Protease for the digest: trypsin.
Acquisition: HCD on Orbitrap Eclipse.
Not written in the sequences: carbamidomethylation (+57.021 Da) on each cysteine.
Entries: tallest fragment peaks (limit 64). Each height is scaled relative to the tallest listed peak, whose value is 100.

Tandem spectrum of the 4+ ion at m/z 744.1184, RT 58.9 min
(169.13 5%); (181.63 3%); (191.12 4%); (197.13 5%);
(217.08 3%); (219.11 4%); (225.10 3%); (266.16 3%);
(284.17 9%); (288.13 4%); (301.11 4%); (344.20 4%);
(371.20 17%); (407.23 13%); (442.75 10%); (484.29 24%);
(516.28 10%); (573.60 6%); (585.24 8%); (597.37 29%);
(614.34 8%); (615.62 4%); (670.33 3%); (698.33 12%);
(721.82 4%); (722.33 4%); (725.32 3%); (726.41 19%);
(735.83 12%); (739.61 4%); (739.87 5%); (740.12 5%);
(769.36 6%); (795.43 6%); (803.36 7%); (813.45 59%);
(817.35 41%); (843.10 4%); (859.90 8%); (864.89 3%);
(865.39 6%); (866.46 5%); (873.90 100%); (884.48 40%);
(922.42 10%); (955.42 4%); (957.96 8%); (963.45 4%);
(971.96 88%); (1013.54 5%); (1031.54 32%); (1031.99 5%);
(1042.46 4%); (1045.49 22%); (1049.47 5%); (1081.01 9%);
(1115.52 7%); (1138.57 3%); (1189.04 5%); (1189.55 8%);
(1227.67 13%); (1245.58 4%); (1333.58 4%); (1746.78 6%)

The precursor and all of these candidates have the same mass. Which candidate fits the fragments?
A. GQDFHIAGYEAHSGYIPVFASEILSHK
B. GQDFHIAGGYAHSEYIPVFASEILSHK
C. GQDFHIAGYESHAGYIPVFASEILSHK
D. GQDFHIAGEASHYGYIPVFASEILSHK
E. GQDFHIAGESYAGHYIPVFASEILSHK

E; GQDFHIAGESYAGHYIPVFASEILSHK. Tally of matched b and y ions: 29 for A, 28 for B, 28 for C, 29 for D and 31 for E.

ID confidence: 99%
Peak assignments:
mz,ion
169.13,internal PV-CO
191.12,internal FA-CO
197.13,internal PV
217.08,internal ES
219.11,internal FA
225.10,internal SH
266.16,y2-H2O
284.17,y2
301.11,b3
344.20,internal PVF
371.20,y3
407.23,y7++
442.75,y8++
484.29,y4
516.28,y9++
585.24,b5
597.37,y5
614.34,y11++
670.33,a6
698.33,b6
726.41,y6
735.83,b14++
739.61,precursor-H2O++++
739.87,precursor-NH3++++
740.12,precursor-NH3++++ isotope
769.36,b7
795.43,y7-H2O
813.45,y7
817.35,b15++
864.89,b16-H2O++
865.39,b16-NH3++
873.90,b16++
884.48,y8
922.42,b17++
955.42,b9
963.45,b18-NH3++
971.96,b18++
1013.54,y9-H2O
1031.54,y9
1042.46,b10
1045.49,b19++
1081.01,b20++
1115.52,b21-H2O++
1138.57,y21++
1189.04,b22++
1189.55,b22++ isotope
1227.67,y11
1245.58,b23++
1333.58,b13
1746.78,b16